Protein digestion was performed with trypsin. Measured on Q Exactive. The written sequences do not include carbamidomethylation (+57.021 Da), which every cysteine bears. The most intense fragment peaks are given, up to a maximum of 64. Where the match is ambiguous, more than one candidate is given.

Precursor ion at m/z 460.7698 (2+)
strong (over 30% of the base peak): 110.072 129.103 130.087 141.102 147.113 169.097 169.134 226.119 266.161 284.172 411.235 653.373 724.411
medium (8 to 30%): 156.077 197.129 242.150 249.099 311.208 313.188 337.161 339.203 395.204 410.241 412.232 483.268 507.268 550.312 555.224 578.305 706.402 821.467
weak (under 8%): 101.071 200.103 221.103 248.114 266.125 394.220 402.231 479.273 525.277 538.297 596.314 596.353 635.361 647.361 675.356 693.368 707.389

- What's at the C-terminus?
  Lysine, i.e. K.

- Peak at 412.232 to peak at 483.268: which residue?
  The difference is 71.036, which corresponds to alanine (A), residue mass 71.037.

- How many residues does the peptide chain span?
  9 residues long.

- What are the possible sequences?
  - VPAGLAQHK [secure]

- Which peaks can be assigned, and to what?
  101.071 is imm Q, 110.072 is imm H, 129.103 is y1-H2O, 130.087 is y1-NH3, 141.102 is int(PA-CO), 147.113 is y1, 169.097 is int(PA), 169.134 is a2, 197.129 is b2, 200.103 is int(AQ), 226.119 is int(PAG), 242.150 is int(AGL), 266.125 is int(QH), 266.161 is y2-H2O, 284.172 is y2, 313.188 is int(LAQ), 337.161 is int(AQH), 339.203 is int(PAGL), 394.220 is y3-H2O, 395.204 is y3-NH3, 410.241 is int(PAGLA), 411.235 is y8 2+, 412.232 is y3, 483.268 is y4, 538.297 is int(PAGLAQ), 596.353 is y5, 653.373 is y6, 707.389 is y7-NH3, 724.411 is y7, 821.467 is y8